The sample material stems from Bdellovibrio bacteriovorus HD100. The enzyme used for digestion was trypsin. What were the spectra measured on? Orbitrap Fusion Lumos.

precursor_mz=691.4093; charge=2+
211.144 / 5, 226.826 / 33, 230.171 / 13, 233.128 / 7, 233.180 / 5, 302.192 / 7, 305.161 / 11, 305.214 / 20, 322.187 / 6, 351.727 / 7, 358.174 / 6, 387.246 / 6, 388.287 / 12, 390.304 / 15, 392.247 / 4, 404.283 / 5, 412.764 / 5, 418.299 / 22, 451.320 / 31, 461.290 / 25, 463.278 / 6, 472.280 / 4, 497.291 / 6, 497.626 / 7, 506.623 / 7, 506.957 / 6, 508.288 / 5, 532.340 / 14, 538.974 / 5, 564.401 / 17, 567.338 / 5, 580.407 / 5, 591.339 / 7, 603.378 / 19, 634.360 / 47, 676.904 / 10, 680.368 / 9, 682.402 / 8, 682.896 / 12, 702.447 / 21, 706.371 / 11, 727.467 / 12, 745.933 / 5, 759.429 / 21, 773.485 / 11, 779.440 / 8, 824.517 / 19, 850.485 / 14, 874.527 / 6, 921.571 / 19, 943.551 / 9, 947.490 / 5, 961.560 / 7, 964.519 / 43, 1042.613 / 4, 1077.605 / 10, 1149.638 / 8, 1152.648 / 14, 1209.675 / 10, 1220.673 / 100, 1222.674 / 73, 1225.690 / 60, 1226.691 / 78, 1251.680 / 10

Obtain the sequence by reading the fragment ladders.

Since the precursor at m/z 691.4093 has charge 2+, its neutral mass is 1380.804 Da.

For the y series, read from the C-terminus and start from water plus a proton (19.018):
y2 322.187: +303.169 = tentatively F + R, order unknown
y4 508.288: +186.101 = tentatively S + V, order unknown
y6 680.368: +172.080 = tentatively A + T, order unknown
y7 779.440: +99.072 = V
y8 850.485: +71.045 = A
y9 964.519: +114.034 = N
Delta (MH+ - last y): 417.29 = L/I with the terminal +304.21

b fragments, read from the N-terminus, starting with one proton (1.007):
b1 418.299: +417.292 = L/I with the terminal +304.21
b2 532.340: +114.041 = N
b3 603.378: +71.038 = A
b4 702.447: +99.069 = V
b5 773.485: +71.038 = A
b6 874.527: +101.042 = T
b7 961.560: +87.033 = S
Spacing between the final b ion and MH+ minus water: 402.24 = a gap of unknown composition

From b 961.560, y 322.187 and the neutral mass: 99.07 = V

Reading, N- to C-terminus: [TMTpro]-LNAVATSV(303.169 Da) (unresolved stretches are given as masses). L stands for leucine or isoleucine, which have the same mass.

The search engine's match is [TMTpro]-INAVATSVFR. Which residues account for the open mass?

FR accounts for the 303.169 gap (calc. 303.170).
Calculated mass 1380.805 Da; observed 1380.804 Da.

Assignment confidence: high
Annotated peaks: 964.519 y9, 418.299 b1, 702.447 b4, 305.214 cleaved tag, 603.378 b3, 390.304 a1, 532.340 b2, 850.485 y8, 682.896 parent-NH3^2, 305.161 y2-NH3, 773.485 b5, 943.551 b7-H2O, 680.368 y6, 682.402 parent-H2O^2, 779.440 y7, 961.560 b7, 874.527 b6, 322.187 y2, 947.490 y9-NH3, 508.288 y4, 1042.613 b8-H2O